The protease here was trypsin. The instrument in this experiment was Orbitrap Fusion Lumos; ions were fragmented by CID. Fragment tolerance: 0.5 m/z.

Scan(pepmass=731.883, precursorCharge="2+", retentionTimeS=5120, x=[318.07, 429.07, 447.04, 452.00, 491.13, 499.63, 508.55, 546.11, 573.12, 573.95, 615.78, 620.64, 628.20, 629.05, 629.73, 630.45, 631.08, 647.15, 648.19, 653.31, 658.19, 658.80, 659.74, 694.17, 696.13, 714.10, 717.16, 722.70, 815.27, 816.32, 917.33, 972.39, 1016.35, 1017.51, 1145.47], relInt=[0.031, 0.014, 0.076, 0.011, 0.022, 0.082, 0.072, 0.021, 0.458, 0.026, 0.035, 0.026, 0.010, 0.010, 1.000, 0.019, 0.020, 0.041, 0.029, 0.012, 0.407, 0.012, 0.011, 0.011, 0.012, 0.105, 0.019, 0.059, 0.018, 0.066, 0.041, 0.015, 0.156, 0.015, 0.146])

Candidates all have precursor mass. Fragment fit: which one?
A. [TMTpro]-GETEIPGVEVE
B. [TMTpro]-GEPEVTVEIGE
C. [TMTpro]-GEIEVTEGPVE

Best fit: B

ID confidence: 99%
Peak identities: 1016.35 (b7); 1145.47 (b8); 447.04 (y4); 816.32 (b5); 722.70 (precursor-H2O 2+); 917.33 (b6); 647.15 (y6); 318.07 (y3); 491.13 (b2); 546.11 (y5); 1017.51 (b7 isotope)